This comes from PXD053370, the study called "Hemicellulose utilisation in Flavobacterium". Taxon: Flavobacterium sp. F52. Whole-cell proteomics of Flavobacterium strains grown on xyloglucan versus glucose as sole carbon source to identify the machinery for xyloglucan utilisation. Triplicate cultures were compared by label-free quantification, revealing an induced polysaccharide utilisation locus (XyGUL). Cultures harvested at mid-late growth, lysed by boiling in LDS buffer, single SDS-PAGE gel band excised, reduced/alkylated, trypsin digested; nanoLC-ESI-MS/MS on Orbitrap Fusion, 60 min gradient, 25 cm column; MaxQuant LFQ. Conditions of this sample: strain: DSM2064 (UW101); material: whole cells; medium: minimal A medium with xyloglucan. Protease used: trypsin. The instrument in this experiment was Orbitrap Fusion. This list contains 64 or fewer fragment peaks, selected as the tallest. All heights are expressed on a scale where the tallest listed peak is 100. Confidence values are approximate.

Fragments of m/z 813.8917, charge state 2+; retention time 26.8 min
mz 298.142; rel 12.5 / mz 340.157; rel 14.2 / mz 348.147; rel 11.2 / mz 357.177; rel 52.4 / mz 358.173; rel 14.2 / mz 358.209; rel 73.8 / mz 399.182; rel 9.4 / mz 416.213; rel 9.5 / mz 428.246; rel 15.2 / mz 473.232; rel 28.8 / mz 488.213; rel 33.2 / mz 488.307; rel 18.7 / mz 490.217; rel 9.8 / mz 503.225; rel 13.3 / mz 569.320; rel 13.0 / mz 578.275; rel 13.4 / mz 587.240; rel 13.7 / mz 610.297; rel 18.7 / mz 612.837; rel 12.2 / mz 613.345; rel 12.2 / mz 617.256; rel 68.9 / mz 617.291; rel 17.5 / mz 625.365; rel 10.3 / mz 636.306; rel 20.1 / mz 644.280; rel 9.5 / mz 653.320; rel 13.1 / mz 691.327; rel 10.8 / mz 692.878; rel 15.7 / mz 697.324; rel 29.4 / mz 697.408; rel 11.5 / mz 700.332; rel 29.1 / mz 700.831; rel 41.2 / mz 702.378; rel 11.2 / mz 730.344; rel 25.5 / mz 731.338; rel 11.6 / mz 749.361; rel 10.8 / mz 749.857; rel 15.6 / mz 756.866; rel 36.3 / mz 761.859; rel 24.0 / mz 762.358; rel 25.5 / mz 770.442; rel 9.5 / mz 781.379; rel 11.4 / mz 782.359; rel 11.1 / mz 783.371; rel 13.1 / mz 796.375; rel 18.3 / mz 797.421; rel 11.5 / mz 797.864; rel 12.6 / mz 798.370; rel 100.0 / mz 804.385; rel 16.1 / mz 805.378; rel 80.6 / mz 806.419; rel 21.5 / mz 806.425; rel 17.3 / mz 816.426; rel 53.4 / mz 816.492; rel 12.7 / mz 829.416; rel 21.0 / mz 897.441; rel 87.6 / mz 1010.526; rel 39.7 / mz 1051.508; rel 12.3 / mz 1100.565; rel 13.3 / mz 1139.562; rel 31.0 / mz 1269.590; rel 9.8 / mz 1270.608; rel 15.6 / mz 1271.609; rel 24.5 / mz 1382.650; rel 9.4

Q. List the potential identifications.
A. NLEMEIVTSHDPNK [0.99]

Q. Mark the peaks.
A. b(3)-17 = 340.157; b(3) = 357.177; y(3) = 358.209; y(4) = 473.232; b(4) = 488.213; y(5) = 610.297; b(5) = 617.256; y(12)-18^2 = 691.327; y(6) = 697.324; y(12)^2 = 700.332; y(12)^2 isotope = 700.831; b(6) = 730.344; y(13)^2 = 756.866; y(7) = 798.370; precursor-17^2 = 805.378; b(7) = 829.416; y(8) = 897.441; y(9) = 1010.526; y(10) = 1139.562; b(11) = 1269.590; y(11) = 1270.608; y(12)-17 = 1382.650